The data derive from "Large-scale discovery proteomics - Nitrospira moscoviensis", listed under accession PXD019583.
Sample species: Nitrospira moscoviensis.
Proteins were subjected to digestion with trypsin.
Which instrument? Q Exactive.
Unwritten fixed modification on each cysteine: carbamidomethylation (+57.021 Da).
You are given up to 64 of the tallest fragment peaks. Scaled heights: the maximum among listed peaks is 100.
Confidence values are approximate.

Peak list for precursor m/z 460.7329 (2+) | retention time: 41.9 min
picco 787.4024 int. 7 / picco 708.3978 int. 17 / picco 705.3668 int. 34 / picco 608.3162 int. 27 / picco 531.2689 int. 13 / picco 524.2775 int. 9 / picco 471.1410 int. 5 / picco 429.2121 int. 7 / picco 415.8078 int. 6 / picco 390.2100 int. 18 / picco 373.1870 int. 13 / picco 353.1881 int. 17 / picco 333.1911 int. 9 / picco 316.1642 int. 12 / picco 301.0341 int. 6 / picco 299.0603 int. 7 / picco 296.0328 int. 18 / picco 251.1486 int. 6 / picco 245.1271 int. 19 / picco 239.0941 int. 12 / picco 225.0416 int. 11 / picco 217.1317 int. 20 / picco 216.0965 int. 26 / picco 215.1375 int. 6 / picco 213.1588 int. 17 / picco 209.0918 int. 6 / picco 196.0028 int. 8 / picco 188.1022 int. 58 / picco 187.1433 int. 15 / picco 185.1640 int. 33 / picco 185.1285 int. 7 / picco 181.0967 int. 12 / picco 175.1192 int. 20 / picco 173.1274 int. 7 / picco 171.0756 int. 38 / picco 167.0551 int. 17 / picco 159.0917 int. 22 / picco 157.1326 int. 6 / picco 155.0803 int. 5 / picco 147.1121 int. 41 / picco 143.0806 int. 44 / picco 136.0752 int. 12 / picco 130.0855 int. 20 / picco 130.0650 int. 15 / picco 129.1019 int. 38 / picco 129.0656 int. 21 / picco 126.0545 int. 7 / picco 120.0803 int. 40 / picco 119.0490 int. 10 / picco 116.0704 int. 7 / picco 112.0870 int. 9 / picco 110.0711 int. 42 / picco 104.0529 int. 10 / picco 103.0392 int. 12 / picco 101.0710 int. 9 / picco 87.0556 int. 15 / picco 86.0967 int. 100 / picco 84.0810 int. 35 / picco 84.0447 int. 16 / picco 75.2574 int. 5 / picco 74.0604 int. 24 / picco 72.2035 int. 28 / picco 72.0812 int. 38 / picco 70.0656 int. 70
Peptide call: NTPFAGWK (prob. 99%)
Modifications: none
Precursor mass error: -4.3 ppm
Share of listed intensity explained: 41%
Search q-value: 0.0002
Protein match: Dihydroorotase (pyrC, A0A0K2GFT9)
Residues: 398-405
Neutral mass: 919.451 Da
Residues the ladder does not order: N1-T2, F4-A5
Ions assigned: 70.0656 = imm. P; 74.0604 = imm. T; 84.0810 = imm. K-NH3; 87.0556 = a1; 120.0803 = imm. F; 129.1019 = y1-H2O; 130.0855 = y1-NH3; 147.1121 = y1; 159.0917 = imm. W; 188.1022 = a2; 216.0965 = b2; 316.1642 = y2-NH3; 333.1911 = y2; 353.1881 = y6²⁺; 373.1870 = y3-NH3; 390.2100 = y3; 608.3162 = y5; 705.3668 = y6